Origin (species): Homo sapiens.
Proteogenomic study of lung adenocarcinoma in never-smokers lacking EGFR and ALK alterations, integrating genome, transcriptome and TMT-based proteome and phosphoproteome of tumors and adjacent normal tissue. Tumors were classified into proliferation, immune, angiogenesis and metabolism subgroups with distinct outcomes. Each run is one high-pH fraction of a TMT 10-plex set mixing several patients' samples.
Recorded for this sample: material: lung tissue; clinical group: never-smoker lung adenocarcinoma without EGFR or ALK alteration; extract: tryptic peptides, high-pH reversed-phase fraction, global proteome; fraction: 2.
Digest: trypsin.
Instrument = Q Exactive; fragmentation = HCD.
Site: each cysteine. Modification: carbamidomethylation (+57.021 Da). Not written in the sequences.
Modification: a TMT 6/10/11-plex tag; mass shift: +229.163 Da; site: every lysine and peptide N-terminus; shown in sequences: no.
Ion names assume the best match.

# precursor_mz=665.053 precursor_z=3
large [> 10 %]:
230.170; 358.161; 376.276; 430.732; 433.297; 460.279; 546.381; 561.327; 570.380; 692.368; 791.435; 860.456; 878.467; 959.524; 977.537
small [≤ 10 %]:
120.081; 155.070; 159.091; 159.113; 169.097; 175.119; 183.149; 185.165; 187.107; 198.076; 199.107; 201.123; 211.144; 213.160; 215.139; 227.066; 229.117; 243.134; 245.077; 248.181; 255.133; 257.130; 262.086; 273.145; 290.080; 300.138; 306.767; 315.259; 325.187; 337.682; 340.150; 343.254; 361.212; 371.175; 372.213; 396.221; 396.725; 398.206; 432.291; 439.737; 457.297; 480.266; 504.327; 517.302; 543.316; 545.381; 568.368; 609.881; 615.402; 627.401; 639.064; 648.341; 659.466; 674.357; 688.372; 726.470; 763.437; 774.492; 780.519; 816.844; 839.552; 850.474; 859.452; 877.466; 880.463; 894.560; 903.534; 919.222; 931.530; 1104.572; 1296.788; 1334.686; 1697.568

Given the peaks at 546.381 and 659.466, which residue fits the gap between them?
The difference is 113.085, which corresponds to leucine or isoleucine (L/I), residue mass 113.084.

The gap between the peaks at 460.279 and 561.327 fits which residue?
A residue mass of 101.048, that of threonine (T), matches the observed gap of 101.048.

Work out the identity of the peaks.
y1: 376.276
y2: 433.297
y3: 546.381
y4: 659.466
y5: 774.492
y6: 903.534
b1: 361.212
b2: 460.279
b3: 561.327
b4: 692.368
b5: 791.435
b6: 878.467
b7: 977.537
b10: 1334.686
b3-18: 543.316
b4-18: 674.357
b6-18: 860.456
b7-18: 959.524
a5: 763.437
a6: 850.474
int VS-28: 159.113
int VS-18: 169.097
int VL-28: 185.165
int VS: 187.107
int VT: 201.123
int VL: 213.160
int LE-28: 215.139
int ED-18: 227.066
int DL: 229.117
int LE: 243.134
int ED: 245.077
int LED-18: 340.150
int LED: 358.161
cleaved tag: 230.170

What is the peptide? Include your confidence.
MVTMVSVLEDLIGK [high, 99%]

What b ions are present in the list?
b1, b2, b3, b4, b5, b6, b7 and b10.

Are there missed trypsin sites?
Count: 0.

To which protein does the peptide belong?
CDK5 regulatory subunit-associated protein 3 (CDK5RAP3, Q96JB5), residues 398 to 411.

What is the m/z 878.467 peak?
m/z 878.467 is identified as b6, representing the first 6 residues (MVTMVS), charge 1+.